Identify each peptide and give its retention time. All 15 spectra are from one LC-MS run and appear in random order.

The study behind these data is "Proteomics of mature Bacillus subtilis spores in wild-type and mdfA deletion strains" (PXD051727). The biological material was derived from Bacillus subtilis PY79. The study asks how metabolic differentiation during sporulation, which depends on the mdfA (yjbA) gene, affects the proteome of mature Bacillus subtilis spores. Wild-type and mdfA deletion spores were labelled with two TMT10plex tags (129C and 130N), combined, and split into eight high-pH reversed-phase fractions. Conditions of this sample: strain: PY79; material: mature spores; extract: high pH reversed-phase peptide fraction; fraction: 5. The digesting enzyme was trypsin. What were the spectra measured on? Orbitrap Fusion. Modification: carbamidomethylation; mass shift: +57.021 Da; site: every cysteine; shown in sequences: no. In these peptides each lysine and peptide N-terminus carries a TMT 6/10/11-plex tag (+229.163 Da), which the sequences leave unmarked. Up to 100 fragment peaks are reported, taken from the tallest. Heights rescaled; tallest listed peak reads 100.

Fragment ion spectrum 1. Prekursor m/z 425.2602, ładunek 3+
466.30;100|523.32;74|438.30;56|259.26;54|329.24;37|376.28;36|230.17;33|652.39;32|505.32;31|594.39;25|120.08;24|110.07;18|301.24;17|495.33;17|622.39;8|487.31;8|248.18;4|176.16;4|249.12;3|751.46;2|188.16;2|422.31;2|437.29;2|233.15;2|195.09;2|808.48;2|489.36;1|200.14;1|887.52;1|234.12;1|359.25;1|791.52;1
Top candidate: VHGVFEK
Confidence: secure, 99%
Competing matches: none close
Annotation: 466.30: b2 | 523.32: b3 | 438.30: a2 | 329.24: b1 | 376.28: y1 | 230.17: whole tag | 652.39: y3 | 505.32: y2 | 594.39: a4 | 120.08: immonium F | 110.07: immonium H | 301.24: a1 | 495.33: a3 | 622.39: b4 | 487.31: y2-H2O | 751.46: y4 | 195.09: internal HG | 808.48: y5 | 359.25: y1-NH3
RT (min): 40.6

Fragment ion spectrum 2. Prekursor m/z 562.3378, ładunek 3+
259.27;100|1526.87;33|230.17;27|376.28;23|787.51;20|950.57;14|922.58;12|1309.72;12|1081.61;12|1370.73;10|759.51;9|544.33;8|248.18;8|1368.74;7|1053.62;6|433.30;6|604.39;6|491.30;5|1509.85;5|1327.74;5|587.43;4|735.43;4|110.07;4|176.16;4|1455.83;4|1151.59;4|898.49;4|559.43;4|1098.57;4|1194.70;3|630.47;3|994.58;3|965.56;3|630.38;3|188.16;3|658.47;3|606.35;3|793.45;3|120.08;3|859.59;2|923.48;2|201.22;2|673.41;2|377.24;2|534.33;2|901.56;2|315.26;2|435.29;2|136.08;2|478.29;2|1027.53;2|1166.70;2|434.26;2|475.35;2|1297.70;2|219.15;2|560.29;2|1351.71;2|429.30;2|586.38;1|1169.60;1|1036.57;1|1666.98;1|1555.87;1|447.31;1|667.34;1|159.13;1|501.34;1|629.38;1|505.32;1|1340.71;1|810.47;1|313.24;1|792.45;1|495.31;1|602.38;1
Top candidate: KAEYMLDK
Confidence: secure, 99%
Competing matches: none close
Annotation: 230.17: whole tag | 376.28: y1 | 787.51: b3 | 950.57: b4 | 922.58: a4 | 1309.72: b7 | 1081.61: b5 | 759.51: a3 | 1053.62: a5 | 604.39: y3 | 491.30: y2 | 587.43: b1 | 735.43: y4 | 898.49: y5 | 559.43: a1 | 1098.57: y7 | 1194.70: b6 | 630.47: a2 | 658.47: b2 | 136.08: immonium Y | 1027.53: y6 | 1166.70: a6 | 586.38: y3-H2O
RT (min): 46.3

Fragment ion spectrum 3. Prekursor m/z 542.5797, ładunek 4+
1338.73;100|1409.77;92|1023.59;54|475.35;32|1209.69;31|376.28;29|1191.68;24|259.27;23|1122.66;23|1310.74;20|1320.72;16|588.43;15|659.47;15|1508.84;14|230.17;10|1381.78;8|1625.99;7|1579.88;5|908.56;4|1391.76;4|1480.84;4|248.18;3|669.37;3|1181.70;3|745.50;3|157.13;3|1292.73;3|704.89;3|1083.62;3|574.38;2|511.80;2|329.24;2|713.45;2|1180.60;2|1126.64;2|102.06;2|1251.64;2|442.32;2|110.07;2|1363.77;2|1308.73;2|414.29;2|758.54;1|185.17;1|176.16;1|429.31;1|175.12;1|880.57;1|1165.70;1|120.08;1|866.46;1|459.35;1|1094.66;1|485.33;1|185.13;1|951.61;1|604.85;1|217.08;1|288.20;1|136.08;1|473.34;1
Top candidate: SKAYDVSEAVALVK
Confidence: secure, 99%
Competing matches: none close
Annotation: 1338.73: b8 | 1409.77: b9 | 1023.59: b5 | 475.35: y2 | 1209.69: b7 | 376.28: y1 | 1191.68: b7-H2O | 1122.66: b6 | 1310.74: a8 | 1320.72: b8-H2O | 588.43: y3 | 659.47: y4 | 1508.84: b10 | 230.17: whole tag | 1381.78: a9 | 1579.88: b11 | 908.56: b4 | 1391.76: b9-H2O | 1480.84: a10 | 1181.70: a7 | 745.50: b3 | 157.13: internal AL-CO | 102.06: immonium E | 758.54: y5 | 880.57: a4 | 1094.66: a6 | 185.13: internal AL | 217.08: internal SE | 136.08: immonium Y
RT (min): 69.9

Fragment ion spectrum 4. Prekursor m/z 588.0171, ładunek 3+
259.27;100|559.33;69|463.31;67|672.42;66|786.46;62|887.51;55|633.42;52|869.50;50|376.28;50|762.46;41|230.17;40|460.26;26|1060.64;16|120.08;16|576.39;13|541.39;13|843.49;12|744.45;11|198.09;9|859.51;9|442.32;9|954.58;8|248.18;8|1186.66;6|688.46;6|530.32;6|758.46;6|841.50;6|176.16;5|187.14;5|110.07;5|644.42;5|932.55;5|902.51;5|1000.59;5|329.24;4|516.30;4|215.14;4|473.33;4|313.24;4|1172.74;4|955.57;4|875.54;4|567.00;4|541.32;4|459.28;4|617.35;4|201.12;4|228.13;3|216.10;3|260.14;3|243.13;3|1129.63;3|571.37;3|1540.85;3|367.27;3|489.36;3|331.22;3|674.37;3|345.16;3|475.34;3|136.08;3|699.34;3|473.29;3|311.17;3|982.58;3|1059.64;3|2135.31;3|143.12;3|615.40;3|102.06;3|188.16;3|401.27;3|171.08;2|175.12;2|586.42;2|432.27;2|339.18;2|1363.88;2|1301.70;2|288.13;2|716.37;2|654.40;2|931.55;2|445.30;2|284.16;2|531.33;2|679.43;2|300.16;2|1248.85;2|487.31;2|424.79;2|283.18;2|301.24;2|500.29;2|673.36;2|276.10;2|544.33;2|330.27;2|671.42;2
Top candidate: TEVLNTLEGLSK
Confidence: secure, 99%
Competing matches: none close
Annotation: 559.33: b3 | 463.31: y2 | 672.42: b4 | 786.46: b5 | 887.51: b6 | 633.42: y4 | 869.50: b6-H2O | 376.28: y1 | 762.46: y5 | 230.17: whole tag | 460.26: b2 | 576.39: y3 | 744.45: y5-H2O | 198.09: internal NT-H2O | 859.51: a6 | 1186.66: b9 | 758.46: a5 | 187.14: internal TL-CO | 644.42: a4 | 1000.59: b7 | 215.14: internal TL | 875.54: y6 | 541.32: b3-H2O | 201.12: internal LS | 228.13: internal LN | 216.10: internal NT | 243.13: internal LE | 1129.63: b8 | 331.22: b1 | 982.58: b7-H2O | 615.40: y4-H2O | 102.06: immonium E | 432.27: a2 | 654.40: b4-H2O | 445.30: y2-H2O | 531.33: a3 | 300.16: internal LEG
RT (min): 78.6

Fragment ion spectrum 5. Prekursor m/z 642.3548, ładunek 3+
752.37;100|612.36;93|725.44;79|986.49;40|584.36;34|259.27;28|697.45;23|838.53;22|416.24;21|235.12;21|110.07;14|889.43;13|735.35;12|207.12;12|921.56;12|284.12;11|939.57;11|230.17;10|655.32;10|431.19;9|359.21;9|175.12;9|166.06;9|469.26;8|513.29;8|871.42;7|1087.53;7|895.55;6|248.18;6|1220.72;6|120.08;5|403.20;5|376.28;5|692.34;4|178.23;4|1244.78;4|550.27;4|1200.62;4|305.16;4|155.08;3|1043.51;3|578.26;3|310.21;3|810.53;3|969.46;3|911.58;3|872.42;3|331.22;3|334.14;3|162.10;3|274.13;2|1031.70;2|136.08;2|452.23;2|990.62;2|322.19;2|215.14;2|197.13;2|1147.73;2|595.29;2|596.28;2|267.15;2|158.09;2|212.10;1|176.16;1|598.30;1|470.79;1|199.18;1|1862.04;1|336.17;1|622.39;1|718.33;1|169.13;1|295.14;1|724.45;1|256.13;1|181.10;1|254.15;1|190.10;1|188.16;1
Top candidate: EGPVILTPHPGEFFR
Confidence: secure, 99%
Competing matches: none close
Annotation: 752.37: y6 | 612.36: b4 | 725.44: b5 | 986.49: y8 | 584.36: a4 | 697.45: a5 | 838.53: b6 | 416.24: b2 | 235.12: internal PH | 110.07: immonium H | 889.43: y7 | 735.35: y6-NH3 | 207.12: internal PH-CO | 921.56: b7-H2O | 284.12: internal PGE | 939.57: b7 | 230.17: whole tag | 655.32: y5 | 431.19: internal PGEF | 359.21: b1 | 175.12: y1 | 469.26: y3 | 513.29: b3 | 871.42: y7-H2O | 1087.53: y9 | 120.08: immonium F | 1200.62: y10 | 305.16: y2-NH3 | 155.08: internal GP | 578.26: internal PGEFF | 310.21: internal PVI | 810.53: a6 | 969.46: y8-NH3 | 911.58: a7 | 331.22: a1 | 334.14: internal GEF | 452.23: y3-NH3 | 322.19: y2 | 215.14: internal LT | 197.13: internal PV | 267.15: internal FF-CO | 158.09: y1-NH3 | 598.30: y4 | 336.17: internal TPH | 169.13: internal PV-CO | 295.14: internal FF | 254.15: internal GPV
RT (min): 71.8

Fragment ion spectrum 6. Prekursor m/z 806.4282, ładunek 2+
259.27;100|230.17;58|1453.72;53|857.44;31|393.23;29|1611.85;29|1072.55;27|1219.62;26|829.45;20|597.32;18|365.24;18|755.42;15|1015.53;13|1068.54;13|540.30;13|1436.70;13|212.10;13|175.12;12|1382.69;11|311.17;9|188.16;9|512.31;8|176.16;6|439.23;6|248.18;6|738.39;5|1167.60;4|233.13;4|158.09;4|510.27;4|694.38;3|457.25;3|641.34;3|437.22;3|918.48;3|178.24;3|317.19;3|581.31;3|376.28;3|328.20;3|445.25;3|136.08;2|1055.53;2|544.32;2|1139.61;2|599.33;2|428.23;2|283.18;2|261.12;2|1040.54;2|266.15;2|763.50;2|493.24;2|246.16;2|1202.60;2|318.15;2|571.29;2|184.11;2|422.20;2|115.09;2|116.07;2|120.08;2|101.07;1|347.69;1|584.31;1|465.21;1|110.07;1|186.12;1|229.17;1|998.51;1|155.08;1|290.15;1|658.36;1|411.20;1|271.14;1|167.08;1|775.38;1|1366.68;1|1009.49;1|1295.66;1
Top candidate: YFGPYPNVQAAR
Confidence: secure, 99%
Competing matches: none close
Annotation: 230.17: whole tag | 857.44: b5 | 393.23: b1 | 1611.85: prec | 1072.55: y10 | 1219.62: y11 | 829.45: a5 | 597.32: b3 | 365.24: a1 | 755.42: y7 | 1015.53: y9 | 1068.54: b7 | 540.30: b2 | 212.10: internal PN | 175.12: y1 | 311.17: internal PNV | 512.31: a2 | 439.23: internal PNVQ | 738.39: y7-NH3 | 1167.60: b8 | 233.13: internal PY-CO | 158.09: y1-NH3 | 510.27: internal PNVQA | 694.38: b4 | 641.34: y6-NH3 | 918.48: y8 | 317.19: y3 | 581.31: internal PNVQAA | 445.25: y4 | 136.08: immonium Y | 1055.53: y10-NH3 | 544.32: y5 | 1139.61: a8 | 428.23: y4-NH3 | 261.12: internal PY | 1040.54: a7 | 246.16: y2 | 1202.60: y11-NH3 | 318.15: internal GPY | 571.29: internal PYPNV | 184.11: internal PN-CO | 120.08: immonium F | 101.07: immonium Q | 465.21: internal FGPY | 998.51: y9-NH3 | 155.08: internal GP | 658.36: y6 | 271.14: internal QAA | 1295.66: b9
RT (min): 55.9

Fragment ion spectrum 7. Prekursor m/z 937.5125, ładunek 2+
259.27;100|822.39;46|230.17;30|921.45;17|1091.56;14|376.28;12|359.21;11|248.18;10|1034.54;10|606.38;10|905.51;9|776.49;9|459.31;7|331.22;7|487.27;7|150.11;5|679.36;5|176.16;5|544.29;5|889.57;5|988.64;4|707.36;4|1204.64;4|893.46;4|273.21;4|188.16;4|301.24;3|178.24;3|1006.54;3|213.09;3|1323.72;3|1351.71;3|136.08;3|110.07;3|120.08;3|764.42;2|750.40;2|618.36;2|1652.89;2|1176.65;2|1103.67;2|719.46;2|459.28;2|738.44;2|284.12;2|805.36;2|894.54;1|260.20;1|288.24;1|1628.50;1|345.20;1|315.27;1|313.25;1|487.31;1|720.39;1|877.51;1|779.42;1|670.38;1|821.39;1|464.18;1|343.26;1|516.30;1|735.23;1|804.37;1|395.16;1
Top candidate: EQGYDVIGIFM(ox)K
Confidence: secure, 99%
Competing matches: none close
Annotation: 822.39: b5 | 230.17: whole tag | 921.45: b6 | 1091.56: b8 | 376.28: y1 | 359.21: b1 | 1034.54: b7 | 606.38: y3-CH4SO | 905.51: prec-CH4SO(2+) | 776.49: y5-CH4SO | 459.31: y2-CH4SO | 331.22: a1 | 487.27: b2 | 679.36: a4 | 544.29: b3 | 889.57: y6-CH4SO | 988.64: y7-CH4SO | 707.36: b4 | 1204.64: b9 | 893.46: a6 | 1006.54: a7 | 1323.72: a10 | 1351.71: b10 | 136.08: immonium Y | 120.08: immonium F | 1176.65: a9 | 1103.67: y8-CH4SO | 719.46: y4-CH4SO | 459.28: a2 | 805.36: b5-NH3 | 670.38: y3 | 464.18: internal QGYD | 516.30: a3
RT (min): 82.1

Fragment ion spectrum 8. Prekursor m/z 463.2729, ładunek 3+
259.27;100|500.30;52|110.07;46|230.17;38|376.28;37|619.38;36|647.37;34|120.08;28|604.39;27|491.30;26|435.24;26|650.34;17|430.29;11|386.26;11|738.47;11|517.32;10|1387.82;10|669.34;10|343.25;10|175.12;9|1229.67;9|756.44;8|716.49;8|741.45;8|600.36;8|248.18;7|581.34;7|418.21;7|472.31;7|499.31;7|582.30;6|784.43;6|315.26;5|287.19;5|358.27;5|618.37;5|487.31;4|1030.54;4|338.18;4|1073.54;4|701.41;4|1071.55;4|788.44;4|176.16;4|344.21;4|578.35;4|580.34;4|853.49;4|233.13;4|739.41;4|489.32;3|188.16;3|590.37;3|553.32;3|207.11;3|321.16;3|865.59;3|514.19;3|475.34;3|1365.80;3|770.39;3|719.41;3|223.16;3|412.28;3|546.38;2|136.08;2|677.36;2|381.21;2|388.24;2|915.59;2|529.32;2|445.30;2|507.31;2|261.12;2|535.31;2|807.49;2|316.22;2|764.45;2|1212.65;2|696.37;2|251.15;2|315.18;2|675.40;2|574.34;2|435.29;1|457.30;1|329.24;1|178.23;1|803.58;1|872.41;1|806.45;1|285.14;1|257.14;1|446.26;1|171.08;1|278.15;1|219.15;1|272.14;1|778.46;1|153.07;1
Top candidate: GVNFHLDK
Confidence: secure, 99%
Competing matches: none close
Annotation: 500.30: b3 | 110.07: immonium H | 230.17: whole tag | 376.28: y1 | 619.38: a4 | 647.37: b4 | 120.08: immonium F | 604.39: y3 | 491.30: y2 | 386.26: b2 | 1387.82: prec | 756.44: a5 | 741.45: y4 | 472.31: a3 | 784.43: b5 | 287.19: b1 | 358.27: a2
Likely also present: ISSTTSFPYR (3+, m/z 463.25): 175.12: y1 | 338.18: y2 | 430.29: b2 | 435.24: y3 | 517.32: b3 | 582.30: y4 | 618.37: b4 | 669.34: y5 | 719.41: b5 | 770.39: y6 | 806.45: b6
RT (min): 48.9

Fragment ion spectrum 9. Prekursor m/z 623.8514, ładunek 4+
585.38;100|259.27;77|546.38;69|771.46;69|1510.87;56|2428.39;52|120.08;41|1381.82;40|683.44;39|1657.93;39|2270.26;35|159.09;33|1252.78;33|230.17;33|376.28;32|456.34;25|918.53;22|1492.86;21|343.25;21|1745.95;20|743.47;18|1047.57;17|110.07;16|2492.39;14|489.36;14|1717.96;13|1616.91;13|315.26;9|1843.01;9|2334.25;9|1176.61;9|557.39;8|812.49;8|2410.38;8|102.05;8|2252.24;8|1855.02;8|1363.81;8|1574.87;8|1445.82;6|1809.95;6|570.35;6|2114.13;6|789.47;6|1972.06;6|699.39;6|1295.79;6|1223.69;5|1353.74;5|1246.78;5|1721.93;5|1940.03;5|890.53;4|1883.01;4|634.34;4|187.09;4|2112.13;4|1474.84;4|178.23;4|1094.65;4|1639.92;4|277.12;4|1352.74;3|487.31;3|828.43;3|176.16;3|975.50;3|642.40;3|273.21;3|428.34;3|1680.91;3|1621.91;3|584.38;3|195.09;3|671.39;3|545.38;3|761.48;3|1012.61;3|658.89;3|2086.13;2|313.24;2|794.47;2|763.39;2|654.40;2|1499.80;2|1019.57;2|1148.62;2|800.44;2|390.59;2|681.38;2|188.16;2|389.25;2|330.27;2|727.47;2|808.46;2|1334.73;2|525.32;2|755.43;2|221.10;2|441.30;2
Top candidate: LIEWFEEM(ox)KEHGIK
Confidence: secure, 99%
Competing matches: none close
Annotation: 585.38: b3 | 546.38: y3 | 771.46: b4 | 1510.87: y9-CH4SO | 120.08: immonium F | 1381.82: y8-CH4SO | 683.44: y4 | 1657.93: y10-CH4SO | 159.09: immonium W | 1252.78: y7-CH4SO | 230.17: whole tag | 376.28: y1 | 456.34: b2 | 918.53: b5 | 343.25: b1 | 1745.95: b10-CH4SO | 743.47: a4 | 1047.57: b6 | 110.07: immonium H | 2492.39: prec | 489.36: y2 | 1616.91: b9-CH4SO | 315.26: a1 | 1176.61: b7 | 557.39: a3 | 812.49: y5 | 102.05: immonium E | 1574.87: y9 | 1445.82: y8 | 1809.95: b10 | 1721.93: y10 | 1940.03: b12-CH4SO | 890.53: a5 | 1883.01: b11-CH4SO | 634.34: internal EM(ox)K | 277.12: internal FE | 487.31: internal KE | 428.34: a2 | 1680.91: b9 | 195.09: internal HG | 658.89: y7(2+) | 2086.13: y13-CH4SO | 794.47: y5-H2O | 763.39: internal EEM(ox)K | 1019.57: a6 | 1148.62: a7 | 390.59: y6(3+)
RT (min): 87.6

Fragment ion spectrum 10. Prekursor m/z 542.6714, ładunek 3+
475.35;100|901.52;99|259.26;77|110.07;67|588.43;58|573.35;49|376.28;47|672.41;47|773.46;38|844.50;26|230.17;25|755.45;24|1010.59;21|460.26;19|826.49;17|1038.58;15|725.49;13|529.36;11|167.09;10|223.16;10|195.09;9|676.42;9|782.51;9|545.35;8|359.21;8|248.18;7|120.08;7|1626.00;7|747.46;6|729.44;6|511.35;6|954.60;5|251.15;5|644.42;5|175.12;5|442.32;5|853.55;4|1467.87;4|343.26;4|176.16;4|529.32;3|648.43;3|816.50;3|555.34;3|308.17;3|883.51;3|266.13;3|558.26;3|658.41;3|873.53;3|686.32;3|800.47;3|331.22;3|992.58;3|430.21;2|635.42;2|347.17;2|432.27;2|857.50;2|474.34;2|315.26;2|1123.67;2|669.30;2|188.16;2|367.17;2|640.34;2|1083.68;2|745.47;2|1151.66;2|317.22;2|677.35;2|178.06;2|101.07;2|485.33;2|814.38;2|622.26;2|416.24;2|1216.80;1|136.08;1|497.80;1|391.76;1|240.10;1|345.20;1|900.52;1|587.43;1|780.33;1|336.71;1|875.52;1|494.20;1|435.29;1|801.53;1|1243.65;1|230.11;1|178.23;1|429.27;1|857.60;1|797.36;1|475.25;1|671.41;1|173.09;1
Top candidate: ETLVTAGHIVK
Confidence: secure, 99%
Competing matches: none close
Annotation: 475.35: y2 | 901.52: b7 | 110.07: immonium H | 588.43: y3 | 573.35: b3 | 376.28: y1 | 672.41: b4 | 773.46: b5 | 844.50: b6 | 230.17: whole tag | 755.45: b5-H2O | 1010.59: a8 | 460.26: b2 | 826.49: b6-H2O | 1038.58: b8 | 725.49: y4 | 167.09: internal GH-CO | 223.16: internal HI-CO | 195.09: internal GH | 782.51: y5 | 545.35: a3 | 359.21: b1 | 1626.00: prec | 954.60: y7 | 251.15: internal HI | 644.42: a4 | 853.55: y6 | 816.50: a6 | 555.34: b3-H2O | 308.17: internal GHI | 883.51: b7-H2O | 266.13: internal AGH | 873.53: a7 | 331.22: a1 | 432.27: a2 | 1123.67: a9 | 367.17: internal TAGH | 745.47: a5 | 1151.66: b9 | 391.76: y5(2+) | 230.11: internal TAG | 173.09: internal TA
RT (min): 48.4

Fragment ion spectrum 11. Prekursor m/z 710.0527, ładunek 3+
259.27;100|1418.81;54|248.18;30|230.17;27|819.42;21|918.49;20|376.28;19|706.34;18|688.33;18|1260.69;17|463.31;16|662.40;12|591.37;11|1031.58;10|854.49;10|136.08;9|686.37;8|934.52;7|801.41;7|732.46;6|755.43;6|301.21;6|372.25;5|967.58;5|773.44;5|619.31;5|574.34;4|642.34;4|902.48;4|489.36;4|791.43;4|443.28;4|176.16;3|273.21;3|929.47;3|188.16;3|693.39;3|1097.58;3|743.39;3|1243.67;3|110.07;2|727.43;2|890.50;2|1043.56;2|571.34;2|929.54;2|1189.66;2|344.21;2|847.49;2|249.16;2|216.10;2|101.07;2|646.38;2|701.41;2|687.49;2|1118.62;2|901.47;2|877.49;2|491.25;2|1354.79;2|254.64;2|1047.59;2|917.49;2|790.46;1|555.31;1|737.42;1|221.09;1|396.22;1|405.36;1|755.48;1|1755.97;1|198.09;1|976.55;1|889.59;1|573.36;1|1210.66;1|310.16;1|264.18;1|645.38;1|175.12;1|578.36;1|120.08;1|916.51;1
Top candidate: NM(ox)QSIVLYGSQAQSK
Confidence: secure, 99%
Competing matches: none close
Annotation: 230.17: whole tag | 819.42: b5 | 918.49: b6 | 376.28: y1 | 706.34: b4 | 688.33: b4-H2O | 463.31: y2 | 662.40: y4 | 591.37: y3 | 1031.58: b7 | 854.49: b6-CH4SO | 136.08: immonium Y | 934.52: y7 | 801.41: b5-H2O | 755.43: y12(2+) | 967.58: b7-CH4SO | 773.44: y5-NH3 | 619.31: b3 | 574.34: y3-NH3 | 642.34: b4-CH4SO | 791.43: a5 | 1097.58: y8 | 890.50: a6 | 344.21: b1 | 101.07: immonium Q | 901.47: b6-NH3 | 877.49: y6 | 491.25: b2 | 917.49: y7-NH3 | 790.46: y5 | 555.31: b3-CH4SO | 573.36: y3-H2O | 1210.66: y9 | 645.38: y4-NH3 | 916.51: y7-H2O
RT (min): 47.8

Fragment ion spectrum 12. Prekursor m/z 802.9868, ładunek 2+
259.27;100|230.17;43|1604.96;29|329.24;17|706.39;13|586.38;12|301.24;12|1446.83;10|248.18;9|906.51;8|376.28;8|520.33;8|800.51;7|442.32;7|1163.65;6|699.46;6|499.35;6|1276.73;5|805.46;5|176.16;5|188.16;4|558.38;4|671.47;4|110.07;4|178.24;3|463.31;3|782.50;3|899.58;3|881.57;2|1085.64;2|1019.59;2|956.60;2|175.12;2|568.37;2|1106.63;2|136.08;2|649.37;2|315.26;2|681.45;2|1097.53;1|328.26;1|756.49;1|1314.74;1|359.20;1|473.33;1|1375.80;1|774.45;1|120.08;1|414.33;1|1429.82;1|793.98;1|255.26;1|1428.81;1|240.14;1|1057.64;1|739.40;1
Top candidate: VLGSITVGEGSK
Confidence: secure, 99%
Competing matches: none close
Annotation: 230.17: whole tag | 1604.96: prec | 329.24: b1 | 706.39: y5 | 586.38: b4 | 301.24: a1 | 906.51: y7 | 376.28: y1 | 520.33: y3 | 800.51: b6 | 442.32: b2 | 1163.65: y10 | 699.46: b5 | 499.35: b3 | 1276.73: y11 | 805.46: y6 | 558.38: a4 | 671.47: a5 | 463.31: y2 | 782.50: b6-H2O | 899.58: b7 | 881.57: b7-H2O | 1085.64: b9 | 1019.59: y8 | 956.60: b8 | 568.37: b4-H2O | 1106.63: y9 | 649.37: y4 | 681.45: b5-H2O | 414.33: a2 | 793.98: prec-H2O(2+) | 1057.64: a9
RT (min): 60.3

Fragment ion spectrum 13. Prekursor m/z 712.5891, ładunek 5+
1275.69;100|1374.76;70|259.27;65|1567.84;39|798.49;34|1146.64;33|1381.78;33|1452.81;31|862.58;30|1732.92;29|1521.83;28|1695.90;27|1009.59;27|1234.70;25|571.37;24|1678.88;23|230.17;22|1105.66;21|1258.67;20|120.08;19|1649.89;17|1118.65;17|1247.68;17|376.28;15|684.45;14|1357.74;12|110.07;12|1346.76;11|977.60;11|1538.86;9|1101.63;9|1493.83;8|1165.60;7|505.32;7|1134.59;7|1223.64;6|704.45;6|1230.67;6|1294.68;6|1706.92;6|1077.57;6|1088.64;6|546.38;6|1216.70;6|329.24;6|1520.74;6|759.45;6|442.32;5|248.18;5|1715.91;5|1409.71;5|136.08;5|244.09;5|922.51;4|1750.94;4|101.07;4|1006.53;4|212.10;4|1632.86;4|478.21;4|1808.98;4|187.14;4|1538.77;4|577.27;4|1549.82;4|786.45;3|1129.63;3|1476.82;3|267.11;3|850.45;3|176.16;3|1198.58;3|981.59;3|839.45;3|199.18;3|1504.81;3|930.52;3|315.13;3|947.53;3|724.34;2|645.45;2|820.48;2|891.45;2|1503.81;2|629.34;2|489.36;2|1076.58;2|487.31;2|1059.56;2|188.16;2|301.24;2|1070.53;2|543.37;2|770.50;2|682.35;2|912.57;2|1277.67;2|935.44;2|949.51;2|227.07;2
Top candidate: VLEINPNHEVFQTLQDAFEQDKEK
Confidence: secure, 99%
Competing matches: none close
Annotation: 1275.69: b9 | 1374.76: b10 | 1567.84: y9 | 798.49: b5 | 1146.64: b8 | 1381.78: y7 | 1452.81: y8 | 862.58: y3 | 1732.92: b13-H2O | 1521.83: b11 | 1695.90: y10 | 1009.59: b7 | 1234.70: y6 | 571.37: b3 | 1678.88: y10-NH3 | 230.17: whole tag | 1105.66: y5 | 1258.67: b9-NH3 | 120.08: immonium F | 1649.89: b12 | 1118.65: a8 | 376.28: y1 | 684.45: b4 | 1357.74: b10-NH3 | 110.07: immonium H | 1346.76: a10 | 977.60: y4 | 1493.83: a11 | 505.32: y2 | 1077.57: y23(3+) | 1088.64: y5-NH3 | 1216.70: y6-H2O | 329.24: b1 | 442.32: b2 | 244.09: internal QD | 1750.94: b13 | 101.07: immonium Q | 212.10: internal NP | 1632.86: b12-NH3 | 478.21: internal PNHE | 1808.98: y11 | 577.27: internal PNHEV | 1549.82: y9-H2O | 1129.63: b8-NH3 | 267.11: internal HE | 981.59: a7 | 839.45: y10-H2O(2+) | 1504.81: b11-NH3 | 315.13: internal QDA | 724.34: internal PNHEVF | 1503.81: b11-H2O | 629.34: b9-H2O(2+) | 487.31: y2-H2O | 301.24: a1 | 543.37: a3 | 770.50: a5
RT (min): 94.5

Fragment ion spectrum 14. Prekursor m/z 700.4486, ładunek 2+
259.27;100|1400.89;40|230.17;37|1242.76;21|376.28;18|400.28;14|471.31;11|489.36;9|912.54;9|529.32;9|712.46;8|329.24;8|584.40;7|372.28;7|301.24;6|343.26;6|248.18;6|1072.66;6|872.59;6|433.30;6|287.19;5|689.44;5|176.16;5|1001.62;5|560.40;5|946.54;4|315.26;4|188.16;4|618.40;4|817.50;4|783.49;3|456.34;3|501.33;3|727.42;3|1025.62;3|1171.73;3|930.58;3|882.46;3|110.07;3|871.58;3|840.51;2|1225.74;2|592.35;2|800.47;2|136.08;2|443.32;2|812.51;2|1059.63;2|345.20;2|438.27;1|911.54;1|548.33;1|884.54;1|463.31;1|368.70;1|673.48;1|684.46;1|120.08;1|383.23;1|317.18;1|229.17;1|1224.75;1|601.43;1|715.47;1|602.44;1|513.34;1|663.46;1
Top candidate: GIEPTIAIK
Confidence: secure, 99%
Competing matches: none close
Annotation: 230.17: whole tag | 376.28: y1 | 400.28: b2 | 489.36: y2 | 529.32: b3 | 372.28: a2 | 287.19: b1 | 560.40: y3 | 501.33: a3 | 727.42: b5 | 871.58: y6 | 840.51: b6 | 812.51: a6 | 911.54: b7 | 673.48: y4
RT (min): 61.5

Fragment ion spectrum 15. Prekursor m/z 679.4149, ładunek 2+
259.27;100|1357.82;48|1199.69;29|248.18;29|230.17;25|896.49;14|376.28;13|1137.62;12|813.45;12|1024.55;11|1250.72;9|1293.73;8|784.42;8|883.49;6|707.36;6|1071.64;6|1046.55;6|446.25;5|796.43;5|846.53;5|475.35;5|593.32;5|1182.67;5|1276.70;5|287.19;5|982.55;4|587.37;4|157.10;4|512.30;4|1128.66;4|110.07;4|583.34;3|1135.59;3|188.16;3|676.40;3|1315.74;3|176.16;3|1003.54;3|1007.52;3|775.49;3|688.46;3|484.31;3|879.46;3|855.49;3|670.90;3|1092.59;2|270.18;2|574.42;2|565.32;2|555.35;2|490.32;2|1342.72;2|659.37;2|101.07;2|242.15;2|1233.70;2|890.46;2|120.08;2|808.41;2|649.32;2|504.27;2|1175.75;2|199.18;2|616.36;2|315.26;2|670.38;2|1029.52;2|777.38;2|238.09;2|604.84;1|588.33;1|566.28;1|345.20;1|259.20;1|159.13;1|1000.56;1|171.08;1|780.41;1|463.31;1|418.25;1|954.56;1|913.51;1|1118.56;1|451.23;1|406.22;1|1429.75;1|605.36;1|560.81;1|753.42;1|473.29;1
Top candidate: GPQASNVVK
Confidence: secure, 99%
Competing matches: none close
Annotation: 1357.82: prec | 230.17: whole tag | 376.28: y1 | 784.42: b6 | 883.49: b7 | 1071.64: y8 | 846.53: y6 | 475.35: y2 | 287.19: b1 | 982.55: b8 | 512.30: b3 | 583.34: b4 | 775.49: y5 | 688.46: y4 | 484.31: a3 | 855.49: a7 | 670.90: prec-NH3(2+) | 574.42: y3 | 555.35: a4 | 101.07: immonium Q | 670.38: b5 | 259.20: a1 | 954.56: a8
RT (min): 30.3